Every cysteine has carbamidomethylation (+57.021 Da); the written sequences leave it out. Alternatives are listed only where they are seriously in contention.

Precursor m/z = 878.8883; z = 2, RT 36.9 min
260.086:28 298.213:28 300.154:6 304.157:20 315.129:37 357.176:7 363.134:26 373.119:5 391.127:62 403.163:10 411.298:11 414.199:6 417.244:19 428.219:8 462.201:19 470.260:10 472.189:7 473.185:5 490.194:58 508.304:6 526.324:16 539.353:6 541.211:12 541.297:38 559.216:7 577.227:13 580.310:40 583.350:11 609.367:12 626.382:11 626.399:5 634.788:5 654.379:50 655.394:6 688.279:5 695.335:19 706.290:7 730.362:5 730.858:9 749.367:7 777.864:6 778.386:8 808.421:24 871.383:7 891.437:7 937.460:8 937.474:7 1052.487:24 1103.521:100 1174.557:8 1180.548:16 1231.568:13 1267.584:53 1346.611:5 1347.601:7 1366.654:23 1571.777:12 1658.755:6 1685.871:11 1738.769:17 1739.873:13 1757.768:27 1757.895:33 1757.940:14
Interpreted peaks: 304.16 [y2] | 417.24 [y3] | 580.31 [y4] | 695.34 [y5] | 808.42 [y6] | 937.46 [y7] | 1052.49 [y8] | 1180.55 [y9] | 1267.58 [y10] | 1366.65 [y11] | 777.86 [y13^2] | 260.09 [b3] | 391.13 [b4] | 490.19 [b5] | 577.23 [b6] | 373.12 [b4-H2O] | 472.19 [b5-H2O] | 559.22 [b6-H2O] | 363.13 [a4] | 462.20 [a5] | 403.16 [internal DGMV] | 473.19 [internal DELD]
Matches:
#1 SDGMVSQDELDYLER | 99%
Error: -0.1 ppm; Intensity explained: 44%; Bond coverage: 12 of 14; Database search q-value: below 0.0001; From protein: DnaJ-like protein djlA (CCNA_02218, A0A0H3C8I2); Residues: 119-133; Taxon: Caulobacter vibrioides; Precursor neutral mass: 1755.762 Da; Order taken from the database: S1-D2, E14-R15
Probably co-isolated: ALILDGAPDAASGELTDK, 2+, precursor 878.95. Ions: 298.21 [b3] | 411.30 [b4] | 526.32 [b5] | 654.38 [b7] | 749.37 [y7] | 891.44 [y9] | 1103.52 [y11] | 1174.56 [y12] | 1346.61 [y14]

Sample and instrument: The sample analysed here came from Caulobacter vibrioides NA1000. Conditions of this sample: strain: NA1000; material: whole cells. The peptides come from proteins digested with trypsin. Measurements were performed with timsTOF Pro as the instrument.